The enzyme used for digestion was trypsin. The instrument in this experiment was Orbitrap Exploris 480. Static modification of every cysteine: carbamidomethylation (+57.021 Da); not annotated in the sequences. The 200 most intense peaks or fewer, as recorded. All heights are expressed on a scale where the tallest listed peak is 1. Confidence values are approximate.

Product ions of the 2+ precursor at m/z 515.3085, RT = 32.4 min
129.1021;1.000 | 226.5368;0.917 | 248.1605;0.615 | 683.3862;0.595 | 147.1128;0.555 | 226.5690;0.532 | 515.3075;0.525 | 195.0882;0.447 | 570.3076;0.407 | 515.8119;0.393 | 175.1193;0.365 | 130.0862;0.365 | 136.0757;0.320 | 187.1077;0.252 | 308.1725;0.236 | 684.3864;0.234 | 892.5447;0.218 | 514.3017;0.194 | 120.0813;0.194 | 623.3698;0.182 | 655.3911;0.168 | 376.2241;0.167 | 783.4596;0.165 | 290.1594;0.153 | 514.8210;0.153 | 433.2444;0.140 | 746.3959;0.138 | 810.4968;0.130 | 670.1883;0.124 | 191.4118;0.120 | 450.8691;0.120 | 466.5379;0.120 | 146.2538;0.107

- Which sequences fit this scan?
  {"HGIVYLVTK": "99%"}

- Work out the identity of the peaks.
  129.1021 -> y1-H2O, 130.0862 -> y1-NH3, 136.0757 -> Y immonium, 147.1128 -> y1, 195.0882 -> b2, 248.1605 -> y2, 290.1594 -> b3-H2O, 308.1725 -> b3, 376.2241 -> internal IVY, 433.2444 -> b8-H2O^2+, 515.3075 -> p^2+, 515.8119 -> p^2+ isotope, 570.3076 -> b5, 623.3698 -> y5, 655.3911 -> a6, 683.3862 -> b6, 684.3864 -> b6 isotope, 892.5447 -> y8

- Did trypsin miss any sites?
  No missed sites.